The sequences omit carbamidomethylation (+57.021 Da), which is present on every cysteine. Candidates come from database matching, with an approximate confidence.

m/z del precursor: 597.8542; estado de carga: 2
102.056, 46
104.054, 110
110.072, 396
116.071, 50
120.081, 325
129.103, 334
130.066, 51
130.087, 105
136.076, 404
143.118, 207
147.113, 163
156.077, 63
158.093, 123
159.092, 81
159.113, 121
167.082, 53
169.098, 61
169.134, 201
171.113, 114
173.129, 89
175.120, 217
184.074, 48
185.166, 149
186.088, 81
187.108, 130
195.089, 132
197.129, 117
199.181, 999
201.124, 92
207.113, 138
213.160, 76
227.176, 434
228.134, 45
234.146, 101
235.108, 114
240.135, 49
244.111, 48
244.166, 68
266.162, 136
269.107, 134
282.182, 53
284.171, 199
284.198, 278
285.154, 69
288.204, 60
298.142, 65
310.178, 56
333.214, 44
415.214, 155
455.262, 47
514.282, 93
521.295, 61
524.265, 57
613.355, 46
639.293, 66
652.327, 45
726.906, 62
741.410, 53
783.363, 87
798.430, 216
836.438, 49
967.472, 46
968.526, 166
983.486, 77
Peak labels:
a2	199.181
b2	227.176
H immonium	110.072
y1-H2O	129.103
b3	284.198
y8	798.430
y2	284.171
y1	147.113
y3	415.214
y2-H2O	266.162
M immonium	104.054
y1-NH3	130.087
y4	514.282
int(GGA)	186.088
int(GLGG)	285.154
y7	741.410
y5	613.355
int(GLG)	228.134
Hits: {"LLGLGGAVVMHK": "very strong"}
Mods: none | Explained intensity: 46% | Bond coverage: 9 of 11 | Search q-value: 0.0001 | Taxon: Neurospora crassa | Neutral mass: 1193.694 Da

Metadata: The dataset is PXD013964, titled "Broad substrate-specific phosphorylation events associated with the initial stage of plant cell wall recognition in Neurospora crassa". Taxon: Neurospora crassa. The proteins were cleaved with trypsin. Run on Q Exactive.